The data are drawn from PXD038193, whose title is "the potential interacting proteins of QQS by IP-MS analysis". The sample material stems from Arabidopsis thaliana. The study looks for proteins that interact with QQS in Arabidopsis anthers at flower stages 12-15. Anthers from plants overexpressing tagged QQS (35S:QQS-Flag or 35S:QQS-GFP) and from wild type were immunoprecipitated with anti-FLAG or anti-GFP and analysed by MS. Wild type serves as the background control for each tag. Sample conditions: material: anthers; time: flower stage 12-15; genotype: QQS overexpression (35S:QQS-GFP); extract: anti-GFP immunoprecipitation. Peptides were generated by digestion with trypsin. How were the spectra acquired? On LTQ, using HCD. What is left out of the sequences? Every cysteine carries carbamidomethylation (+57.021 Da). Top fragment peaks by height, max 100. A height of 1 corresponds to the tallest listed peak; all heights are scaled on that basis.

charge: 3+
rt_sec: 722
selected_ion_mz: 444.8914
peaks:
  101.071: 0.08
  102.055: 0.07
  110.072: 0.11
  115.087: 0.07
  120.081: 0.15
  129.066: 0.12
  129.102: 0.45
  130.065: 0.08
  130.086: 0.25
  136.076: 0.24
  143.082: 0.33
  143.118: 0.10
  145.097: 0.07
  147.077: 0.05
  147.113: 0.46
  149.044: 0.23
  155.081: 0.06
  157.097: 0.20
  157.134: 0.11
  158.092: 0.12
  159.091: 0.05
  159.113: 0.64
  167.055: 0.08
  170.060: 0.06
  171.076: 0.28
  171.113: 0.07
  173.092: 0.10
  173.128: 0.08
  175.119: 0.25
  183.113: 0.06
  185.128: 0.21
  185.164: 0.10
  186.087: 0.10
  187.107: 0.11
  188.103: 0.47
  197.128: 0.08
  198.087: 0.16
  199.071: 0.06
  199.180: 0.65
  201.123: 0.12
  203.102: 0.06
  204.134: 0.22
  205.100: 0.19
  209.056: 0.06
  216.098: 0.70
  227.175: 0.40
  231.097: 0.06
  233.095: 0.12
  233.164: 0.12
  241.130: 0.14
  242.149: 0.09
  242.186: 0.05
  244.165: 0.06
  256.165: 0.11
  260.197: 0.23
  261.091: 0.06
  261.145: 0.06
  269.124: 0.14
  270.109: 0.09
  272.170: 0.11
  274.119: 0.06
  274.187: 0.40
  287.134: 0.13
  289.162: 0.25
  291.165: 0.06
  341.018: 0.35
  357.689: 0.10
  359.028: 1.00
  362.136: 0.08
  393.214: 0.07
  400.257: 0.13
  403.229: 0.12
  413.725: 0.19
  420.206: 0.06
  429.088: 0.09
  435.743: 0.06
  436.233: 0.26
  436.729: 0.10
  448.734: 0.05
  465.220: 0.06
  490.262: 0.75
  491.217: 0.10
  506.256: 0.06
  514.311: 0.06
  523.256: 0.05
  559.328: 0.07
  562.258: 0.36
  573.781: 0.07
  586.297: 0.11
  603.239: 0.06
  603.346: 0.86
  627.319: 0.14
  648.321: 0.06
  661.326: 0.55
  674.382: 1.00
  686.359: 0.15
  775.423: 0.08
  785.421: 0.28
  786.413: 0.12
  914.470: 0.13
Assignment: SVTMEVGDNKPR - fairly confident
Formula: C54H93N17O20S
Calculated mass: 1331.6503 Da
Share of listed intensity explained: 12%
Cleavages seen: 8 of 11
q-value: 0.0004
Peak identities: imm E 102.055, y1-NH3 158.092, a2 159.113, y1 175.119, b2 187.107, y2 272.170, y7++ 393.214, y8-H2O++ 448.734, y4 514.311, y9++ 523.256, y10++ 573.781, y6 686.359, y7 785.421, y8 914.470